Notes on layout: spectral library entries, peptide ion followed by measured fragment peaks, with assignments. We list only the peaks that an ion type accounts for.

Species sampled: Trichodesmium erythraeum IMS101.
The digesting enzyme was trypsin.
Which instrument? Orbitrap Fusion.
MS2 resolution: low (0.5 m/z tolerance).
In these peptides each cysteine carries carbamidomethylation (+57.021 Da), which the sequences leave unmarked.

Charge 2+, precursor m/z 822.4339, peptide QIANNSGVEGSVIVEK
214.14:0.282 "a2"; 258.12:0.307 "y2-18"; 375.21:0.426 "y3"; 409.12:0.149 "b4-18"; 611.24:0.239 "b6-17"
731.41:1.000 "y7"; 860.41:0.396 "y8"; 959.60:0.210 "y9"; 1016.51:0.252 "y10"; 1039.39:0.177 "b11-18"
1103.49:0.345 "y11"; 1104.62:0.152 "y11+i"
Probability: 0.99

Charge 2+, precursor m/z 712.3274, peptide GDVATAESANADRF
173.14:0.299 "b2"; 272.12:0.461 "b3"; 322.14:0.176 "y2"; 343.13:0.155 "b4"; 426.17:0.179 "b5-18"
508.13:0.156 "y4"; 622.35:0.199 "y5"; 693.31:0.197 "y6"; 780.32:0.596 "y7"; 781.28:0.172 "y7+i"
891.33:0.177 "y8-18"; 909.38:0.606 "y8"; 980.41:1.000 "y9"; 981.40:0.253 "y9+i"; 1081.45:0.818 "y10"
1082.54:0.248 "y10+i"; 1152.50:0.337 "y11"
Probability: 0.99

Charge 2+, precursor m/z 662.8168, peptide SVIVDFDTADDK
147.14:0.071 "y1"; 159.12:1.000 "a2"; 169.13:0.039 "b2-18"; 187.08:0.702 "b2"; 244.15:0.031 "y2-18"
262.12:0.266 "y2"; 282.18:0.036 "b3-18"; 300.14:0.294 "b3"; 371.17:0.034 "a4"; 377.12:0.221 "y3"
399.27:0.028 "b4"; 430.18:0.035 "y4-18"; 431.14:0.046 "y4-17"; 448.18:0.263 "y4"; 514.21:0.042 "b5"
531.22:0.044 "y5-18"; 532.17:0.123 "y5-17"; 533.17:0.045 "y5-17+i"; 549.20:0.482 "y5"; 646.25:0.044 "y6-18"
776.35:0.067 "b7"; 793.29:0.028 "y7-18"; 811.33:0.522 "y7"; 812.27:0.178 "y7+i"; 908.33:0.072 "y8-18"
926.34:0.961 "y8"; 927.28:0.397 "y8+i"; 1007.36:0.045 "y9-18"; 1025.38:0.653 "y9"; 1026.34:0.342 "y9+i"
1138.40:0.269 "y10"; 1139.50:0.189 "y10+i"
Probability: 0.99